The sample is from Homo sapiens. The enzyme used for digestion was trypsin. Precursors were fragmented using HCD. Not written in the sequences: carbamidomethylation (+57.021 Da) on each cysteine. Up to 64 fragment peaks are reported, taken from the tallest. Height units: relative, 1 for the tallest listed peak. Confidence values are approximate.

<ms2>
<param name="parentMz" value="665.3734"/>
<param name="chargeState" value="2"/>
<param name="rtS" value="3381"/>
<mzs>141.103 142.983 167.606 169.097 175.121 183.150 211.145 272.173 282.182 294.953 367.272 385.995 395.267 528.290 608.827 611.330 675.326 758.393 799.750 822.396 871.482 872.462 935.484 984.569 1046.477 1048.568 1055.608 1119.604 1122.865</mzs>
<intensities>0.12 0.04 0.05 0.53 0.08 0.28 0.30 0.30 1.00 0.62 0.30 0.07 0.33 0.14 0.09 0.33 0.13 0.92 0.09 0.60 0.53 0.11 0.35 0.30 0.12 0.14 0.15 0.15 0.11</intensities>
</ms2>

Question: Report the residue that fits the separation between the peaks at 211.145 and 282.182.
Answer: gap=71.037; residue=alanine (A); residue mass=71.037

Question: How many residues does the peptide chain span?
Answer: The peptide has 11 residues.

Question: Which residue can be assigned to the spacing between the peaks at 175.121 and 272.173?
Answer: Here the gap is 97.052, a match for proline (P) with its residue mass of 97.053.

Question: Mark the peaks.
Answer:
141.103 internal-PA-CO
169.097 internal-PA
175.121 y1
183.150 a2
211.145 b2
272.173 y2
282.182 b3
367.272 a4
395.267 b4
528.290 y4
608.827 y10^2
611.330 y5-CH4SO
675.326 y5
758.393 y6-CH4SO
822.396 y6
871.482 y7-CH4SO
935.484 y7
984.569 y8-CH4SO
1048.568 y8
1055.608 y9-CH4SO
1119.604 y9

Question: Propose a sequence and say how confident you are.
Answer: LPALLFM(+15.99)QQPR
Probability: 0.99

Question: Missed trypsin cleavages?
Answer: No.

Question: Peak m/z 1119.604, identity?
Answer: That peak, m/z 1119.604, is y9: the last 9 residues (ALLFMQQPR), charge 1+.